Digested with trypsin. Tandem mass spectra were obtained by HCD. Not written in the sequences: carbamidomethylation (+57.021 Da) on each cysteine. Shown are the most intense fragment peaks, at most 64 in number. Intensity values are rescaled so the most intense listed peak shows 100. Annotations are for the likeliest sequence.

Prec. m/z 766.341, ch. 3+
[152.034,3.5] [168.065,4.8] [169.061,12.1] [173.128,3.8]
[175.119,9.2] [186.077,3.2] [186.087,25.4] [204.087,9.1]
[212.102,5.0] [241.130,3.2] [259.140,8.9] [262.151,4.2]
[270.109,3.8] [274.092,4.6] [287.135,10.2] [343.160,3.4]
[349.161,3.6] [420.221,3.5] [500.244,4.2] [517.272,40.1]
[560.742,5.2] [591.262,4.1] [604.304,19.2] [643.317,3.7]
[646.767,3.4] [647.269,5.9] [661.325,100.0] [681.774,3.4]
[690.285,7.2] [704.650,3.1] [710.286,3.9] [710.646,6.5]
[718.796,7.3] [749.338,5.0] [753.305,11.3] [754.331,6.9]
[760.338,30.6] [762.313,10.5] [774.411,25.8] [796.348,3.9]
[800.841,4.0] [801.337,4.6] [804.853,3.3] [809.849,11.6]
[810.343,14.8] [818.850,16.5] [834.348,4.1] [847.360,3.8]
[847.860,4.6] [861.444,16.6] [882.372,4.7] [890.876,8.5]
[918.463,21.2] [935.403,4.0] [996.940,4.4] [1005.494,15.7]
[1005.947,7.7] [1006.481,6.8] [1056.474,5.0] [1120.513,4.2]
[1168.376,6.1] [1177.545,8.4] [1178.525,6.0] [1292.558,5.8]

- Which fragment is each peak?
    169.061 b2-NH3
  175.119 y1
  186.087 b2
  212.102 internal PN
  259.140 y5++
  262.151 y2
  270.109 b3-NH3
  287.135 b3
  343.160 internal SPSA
  349.161 internal PNH
  420.221 y4
  500.244 y5-NH3
  517.272 y5
  560.742 b10++
  591.262 internal PNHNQ
  604.304 y6
  643.317 y7-H2O
  646.767 b12++
  661.325 y7
  681.774 b13-NH3++
  690.285 b13++
  704.650 y21+++
  710.286 b14-NH3++
  718.796 b14++
  749.338 b7
  753.305 b15-H2O++
  760.338 precursor-H2O+++
  762.313 b15++
  774.411 y8
  809.849 b16-H2O++
  810.343 b16-NH3++
  818.850 b16++
  847.360 b17++
  847.860 b17++ iso1
  861.444 y9
  882.372 b18-NH3++
  890.876 b18++
  918.463 y10
  996.940 y20-H2O++
  1005.494 y11
  1005.947 y20++
  1056.474 y21++
  1120.513 y12
  1177.545 y13
  1292.558 y14

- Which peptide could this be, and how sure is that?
  GQTPNHNQQDGDSGSLGSPSASR [99%]